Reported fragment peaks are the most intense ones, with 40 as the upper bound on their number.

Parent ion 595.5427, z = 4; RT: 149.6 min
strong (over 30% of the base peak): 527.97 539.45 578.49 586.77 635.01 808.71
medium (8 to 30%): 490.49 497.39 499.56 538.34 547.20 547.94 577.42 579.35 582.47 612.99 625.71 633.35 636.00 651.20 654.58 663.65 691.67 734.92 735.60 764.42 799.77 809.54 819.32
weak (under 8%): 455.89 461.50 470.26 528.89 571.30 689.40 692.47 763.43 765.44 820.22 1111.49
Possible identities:
- EGGEDYIFSLLTGYHEPPAGVK - 90%
Molecular formula: C109H159N25O35; Matched intensity: 59%; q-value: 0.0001; Observed mass: 2378.142 Da; Residues the ladder does not order: E1-Y6, G13-K22
Peak annotations:
ion	m/z
y13(3+)	461.50
b5-H2O	470.26
y9(2+) or b9(2+)	499.56
y10(2+)	527.97
y15(3+)	539.45
y11(2+)	578.49
b11(2+)	612.99
b6-H2O	633.35
y12(2+)	635.01
b6	651.20
b12-H2O(2+)	654.58
b12(2+)	663.65
y13(2+) or b13(2+)	691.67
y14(2+)	734.92
b7 or b14-H2O(2+)	764.42
y15(2+)	808.71
b10	1111.49

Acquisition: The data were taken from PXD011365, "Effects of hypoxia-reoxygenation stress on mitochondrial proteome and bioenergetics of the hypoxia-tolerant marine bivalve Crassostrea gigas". Origin (species): Magallana gigas. The sample: material: gill mitochondria; extract: phosphoprotein-enriched mitochondrial proteins. Protease: trypsin. Method used for fragmentation: CID. The fragment scans are low resolution (about ±0.5 m/z).